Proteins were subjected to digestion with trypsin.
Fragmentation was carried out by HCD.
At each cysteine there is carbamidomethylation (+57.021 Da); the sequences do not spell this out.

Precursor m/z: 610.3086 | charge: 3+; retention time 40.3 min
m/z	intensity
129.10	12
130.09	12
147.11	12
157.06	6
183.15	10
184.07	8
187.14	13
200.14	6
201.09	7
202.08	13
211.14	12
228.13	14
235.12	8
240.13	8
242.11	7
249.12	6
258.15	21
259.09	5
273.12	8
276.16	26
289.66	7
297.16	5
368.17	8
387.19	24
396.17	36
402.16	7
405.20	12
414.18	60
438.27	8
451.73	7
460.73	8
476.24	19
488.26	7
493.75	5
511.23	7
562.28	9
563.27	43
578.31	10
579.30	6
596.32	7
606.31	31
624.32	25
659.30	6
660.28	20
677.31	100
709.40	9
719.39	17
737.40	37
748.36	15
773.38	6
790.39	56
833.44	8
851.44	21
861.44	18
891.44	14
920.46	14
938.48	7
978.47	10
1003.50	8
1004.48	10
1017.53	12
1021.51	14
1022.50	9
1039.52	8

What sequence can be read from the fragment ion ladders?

In neutral form, the 3+ precursor at m/z 610.3086 has a mass of 1827.904 Da.

y-ion ladder, read starting at the C-terminus, from H2O plus a proton (19.018):
y1 147.11: +128.09 = K
y2 276.16: +129.05 = E
y3 405.20: +129.04 = E
y4 476.24: +71.04 = A
y5 563.27: +87.03 = S
y6 677.31: +114.04 = N
y7 790.39: +113.08 = L/I
y8 891.44: +101.05 = T
y9 978.47: +87.03 = S
Going from the last y ion to the whole peptide (MH+): 850.44 = a gap, not read here

Beginning at a proton (1.007), read the b ions from the N-terminus:
b ion 414.18: +413.17 = a gap, not read here
b ion 511.23: +97.05 = P
b ion 624.32: +113.09 = L/I
b ion 737.40: +113.08 = L/I
b ion 851.44: +114.04 = N
b ion 938.48: +87.04 = S
b ion 1039.52: +101.04 = T

Result: [413.17]PLLNSTLNSAEEK, incomplete where a mass is shown. L stands for leucine or isoleucine, which have the same mass.

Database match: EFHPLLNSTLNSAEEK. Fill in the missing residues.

413.17 = EFH (calculated 413.170)
Total: 1827.900 Da calculated, 1827.904 Da from the precursor.

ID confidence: almost certain
Peaks accounted for:
147.11	y1 +K
276.16	y2 +E
405.20	y3 +E
476.24	y4 +A
563.27	y5 +S
677.31	y6 +N
790.39	y7 +L
891.44	y8 +T
978.47	y9 +S
414.18	b3 +EFH
511.23	b4 +P
624.32	b5 +L
737.40	b6 +L
851.44	b7 +N
938.48	b8 +S
1039.52	b9 +T
129.10	y1-H2O
130.09	y1-NH3
258.15	y2-H2O
387.19	y3-H2O
659.30	y6-H2O
660.28	y6-NH3
396.17	b3-H2O
606.31	b5-H2O
719.39	b6-H2O
833.44	b7-H2O
920.46	b8-H2O
460.73	b8-H2O²⁺
1021.51	b9-H2O
1022.50	b9-NH3
249.12	a2
596.32	a5
709.40	a6
183.15	int PL-CO
184.07	int NS-H2O
200.14	int LN-CO
201.09	int AE
202.08	int NS
211.14	int PL
228.13	int LN
235.12	int HP
259.09	int EE
273.12	int NSA
402.16	int NSAE
438.27	int PLLN